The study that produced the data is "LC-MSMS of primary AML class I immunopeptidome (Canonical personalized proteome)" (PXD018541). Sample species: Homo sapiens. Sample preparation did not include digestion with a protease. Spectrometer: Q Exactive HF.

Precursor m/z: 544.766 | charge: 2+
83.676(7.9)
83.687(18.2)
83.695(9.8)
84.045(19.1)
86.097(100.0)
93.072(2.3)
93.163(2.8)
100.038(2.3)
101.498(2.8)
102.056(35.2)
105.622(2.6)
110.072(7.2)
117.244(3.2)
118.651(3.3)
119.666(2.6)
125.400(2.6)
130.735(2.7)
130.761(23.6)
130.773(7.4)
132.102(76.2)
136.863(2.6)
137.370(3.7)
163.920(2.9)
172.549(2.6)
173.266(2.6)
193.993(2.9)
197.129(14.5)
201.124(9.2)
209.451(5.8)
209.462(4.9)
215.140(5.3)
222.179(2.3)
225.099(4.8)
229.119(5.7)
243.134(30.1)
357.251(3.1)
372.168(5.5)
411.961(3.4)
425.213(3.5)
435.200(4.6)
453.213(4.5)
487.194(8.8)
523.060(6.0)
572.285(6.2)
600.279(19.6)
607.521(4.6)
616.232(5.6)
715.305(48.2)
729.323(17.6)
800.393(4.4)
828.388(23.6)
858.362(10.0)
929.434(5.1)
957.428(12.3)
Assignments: y1 132.102; b2 229.119; b4 453.213; b5 600.279; b6 715.305; b7 828.388; b8 957.428; y2-H2O 243.134; b4-H2O 435.200; a2 201.124; a4 425.213; a5 572.285; a7 800.393; a8 929.434; int. SH 225.099; int. SHF 372.168; int. SHFD 487.194; immonium E-H2O 84.045; immonium L/I 86.097; immonium E 102.056; immonium H 110.072
Interpretation: VESHFDLEL
Est. probability: 99%
Mods: none; Share of listed intensity explained: 69%; Protein: Pre-mRNA-processing-splicing factor 8 (PRPF8, Q6P2Q9); Position in protein: 677-685